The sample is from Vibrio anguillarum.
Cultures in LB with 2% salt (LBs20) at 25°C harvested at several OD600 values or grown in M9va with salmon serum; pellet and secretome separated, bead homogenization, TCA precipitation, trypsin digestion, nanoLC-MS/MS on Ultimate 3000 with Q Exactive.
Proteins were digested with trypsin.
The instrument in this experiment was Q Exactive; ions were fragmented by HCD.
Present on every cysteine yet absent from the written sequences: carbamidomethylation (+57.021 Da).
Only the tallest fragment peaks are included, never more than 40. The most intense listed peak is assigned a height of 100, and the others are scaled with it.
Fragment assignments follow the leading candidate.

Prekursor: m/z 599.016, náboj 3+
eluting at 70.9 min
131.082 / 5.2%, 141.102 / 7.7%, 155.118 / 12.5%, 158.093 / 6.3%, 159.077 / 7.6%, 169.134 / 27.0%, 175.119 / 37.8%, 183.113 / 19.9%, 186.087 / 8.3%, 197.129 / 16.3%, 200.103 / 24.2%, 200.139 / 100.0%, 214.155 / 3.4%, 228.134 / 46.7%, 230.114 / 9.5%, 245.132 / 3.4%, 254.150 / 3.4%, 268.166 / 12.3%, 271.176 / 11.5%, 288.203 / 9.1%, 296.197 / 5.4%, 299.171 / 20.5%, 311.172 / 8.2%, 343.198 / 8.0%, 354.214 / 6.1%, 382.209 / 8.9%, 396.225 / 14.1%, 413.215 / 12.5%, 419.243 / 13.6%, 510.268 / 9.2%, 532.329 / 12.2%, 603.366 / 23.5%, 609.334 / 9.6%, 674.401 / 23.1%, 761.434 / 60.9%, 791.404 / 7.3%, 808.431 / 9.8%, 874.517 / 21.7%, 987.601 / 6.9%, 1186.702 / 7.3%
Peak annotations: 131.08 (internal SA-CO), 158.09 (y(1)-NH3), 159.08 (internal SA), 169.13 (internal PV-CO), 175.12 (y(1)), 186.09 (internal AN), 197.13 (internal PV), 200.10 (internal AQ), 200.14 (a(2)), 228.13 (b(2)), 230.11 (internal SAA), 245.13 (internal LM), 268.17 (internal PVA), 271.18 (a(3)), 288.20 (y(2)), 299.17 (b(3)), 311.17 (internal NPV), 343.20 (internal LSAA), 382.21 (internal ANPV), 396.23 (internal IANP), 413.22 (b(4)), 419.24 (y(3)), 510.27 (b(5)), 532.33 (y(4)), 603.37 (y(5)), 609.33 (b(6)), 674.40 (y(6)), 761.43 (y(7)), 791.40 (b(8)-NH3), 808.43 (b(8)), 874.52 (y(8)), 987.60 (y(9)), 1186.70 (y(11))
Putative peptide: NIANPVAQILSAALMLR - 99%
Modifications: none
Chemical formula: C79H139N23O22S
Calculated mass: 1794.0186 Da
Share of listed intensity explained: 91%
Backbone bonds with an ion: 14 of 16
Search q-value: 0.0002